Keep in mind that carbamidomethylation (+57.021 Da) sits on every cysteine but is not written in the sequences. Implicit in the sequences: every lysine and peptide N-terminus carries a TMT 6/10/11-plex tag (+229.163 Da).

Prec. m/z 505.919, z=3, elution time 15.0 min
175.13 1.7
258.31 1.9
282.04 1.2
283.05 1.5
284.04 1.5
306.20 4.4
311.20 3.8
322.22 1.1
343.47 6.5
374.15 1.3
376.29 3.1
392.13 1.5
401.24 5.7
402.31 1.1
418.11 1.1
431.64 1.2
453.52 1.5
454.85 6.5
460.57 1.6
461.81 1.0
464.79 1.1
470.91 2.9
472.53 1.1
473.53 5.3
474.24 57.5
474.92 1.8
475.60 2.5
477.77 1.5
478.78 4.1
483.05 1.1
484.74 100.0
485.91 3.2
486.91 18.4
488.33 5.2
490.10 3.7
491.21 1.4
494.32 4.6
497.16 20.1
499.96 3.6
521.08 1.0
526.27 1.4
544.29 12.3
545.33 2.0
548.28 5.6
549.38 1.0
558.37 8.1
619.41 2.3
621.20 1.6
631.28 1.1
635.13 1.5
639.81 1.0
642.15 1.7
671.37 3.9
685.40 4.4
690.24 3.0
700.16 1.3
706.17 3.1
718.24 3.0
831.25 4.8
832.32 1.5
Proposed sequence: AQDSSLHM[Oxidation]PER (secure, 99%)
Modified residues: oxidation on M8
Theoretical neutral mass: 1514.7350 Da
Intensity explained: 46%
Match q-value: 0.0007
Protein: Myb-binding protein 1A (MYBBP1A, Q9BQG0)
Location: 433-443
Organism: Homo sapiens
Fragment assignments:
175.13 1.7 ?
258.31 1.9 ?
282.04 1.2 ?
283.05 1.5 ?
284.04 1.5 ?
306.20 4.4 ?
311.20 3.8 ?
322.22 1.1 ?
343.47 6.5 ?
374.15 1.3 ?
376.29 3.1 ?
392.13 1.5 ?
401.24 5.7 y3
402.31 1.1 y3 iso1
418.11 1.1 ?
431.64 1.2 ?
453.52 1.5 ?
454.85 6.5 ?
460.57 1.6 ?
461.81 1.0 ?
464.79 1.1 ?
470.91 2.9 ?
472.53 1.1 ?
473.53 5.3 ?
474.24 57.5 ?
474.92 1.8 ?
475.60 2.5 ?
477.77 1.5 ?
478.78 4.1 ?
483.05 1.1 ?
484.74 100.0 b7 2+
485.91 3.2 ?
486.91 18.4 y8 2+
488.33 5.2 ?
490.10 3.7 ?
491.21 1.4 ?
494.32 4.6 ?
497.16 20.1 ?
499.96 3.6 ?
521.08 1.0 ?
526.27 1.4 ?
544.29 12.3 b3 or y9 2+
545.33 2.0 ?
548.28 5.6 y4
549.38 1.0 y4 iso1
558.37 8.1 b8 2+
619.41 2.3 ?
621.20 1.6 ?
631.28 1.1 ?
635.13 1.5 ?
639.81 1.0 ?
642.15 1.7 ?
671.37 3.9 b10 2+
685.40 4.4 y5
690.24 3.0 ?
700.16 1.3 ?
706.17 3.1 ?
718.24 3.0 b5
831.25 4.8 ?
832.32 1.5 ?

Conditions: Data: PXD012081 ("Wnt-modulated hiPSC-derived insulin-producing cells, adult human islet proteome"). This sample is of Homo sapiens origin. Conditions of this sample: run type: fraction series; material: hiPSC-derived pancreatic endocrine cells and adult pancreatic islets (mixed in TMT pool); extract: basic pH reversed-phase peptide fraction. Digestion was done with trypsin. Fragmentation: CID; instrument: Orbitrap Fusion. Fragment masses are of low resolution, good to about 0.5 m/z.